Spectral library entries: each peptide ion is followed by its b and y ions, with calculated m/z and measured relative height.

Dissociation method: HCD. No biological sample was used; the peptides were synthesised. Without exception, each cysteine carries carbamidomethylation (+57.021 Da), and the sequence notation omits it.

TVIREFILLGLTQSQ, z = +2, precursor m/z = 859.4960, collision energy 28
147.08 | 271 y1;
201.12 | 76 b2;
234.11 | 666 y2;
362.17 | 179 y3;
463.21 | 238 y4;
470.31 | 61 b4;
486.80 | 70 b8^2;
543.34 | 65 b9^2;
571.85 | 113 b10^2;
576.30 | 41 y5;
599.35 | 54 b5;
633.32 | 169 y6;
678.92 | 128 b12^2;
746.40 | 264 y7;
746.42 | 264 b6;
786.46 | 53 b14^2;
859.50 | 999 b7;
972.57 | 615 y9;
972.59 | 615 b8;
1085.67 | 975 b9;
1142.69 | 510 b10;
1255.78 | 571 b11;
1356.82 | 247 b12;
1484.88 | 236 b13;
1571.92 | 54 b14

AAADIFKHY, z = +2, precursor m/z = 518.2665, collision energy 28
143.08 | 618 b2;
182.08 | 189 y1;
214.12 | 171 b3;
319.14 | 417 y2;
329.15 | 246 b4;
354.20 | 83 y5^2;
411.71 | 160 y6^2;
427.73 | 82 b8^2;
442.23 | 75 b5;
447.23 | 999 y7^2;
447.24 | 999 y3;
482.75 | 531 y8^2;
589.30 | 31 b6;
594.30 | 351 y4;
707.39 | 244 y5;
717.39 | 19 b7;
822.41 | 373 y6;
854.45 | 28 b8;
893.45 | 489 y7;
964.49 | 39 y8

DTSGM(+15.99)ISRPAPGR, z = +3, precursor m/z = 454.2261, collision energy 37
165.10 | 4 y3^2;
175.12 | 145 y1;
217.08 | 101 b2;
232.14 | 10 y2;
249.15 | 27 y5^2;
327.20 | 39 y6^2;
329.19 | 109 y3;
370.71 | 167 y7^2;
400.23 | 30 y4;
427.25 | 215 y8^2;
497.28 | 999 y5;
500.77 | 32 y9^2;
529.28 | 83 y10^2;
572.80 | 113 y11^2;
740.42 | 8 y7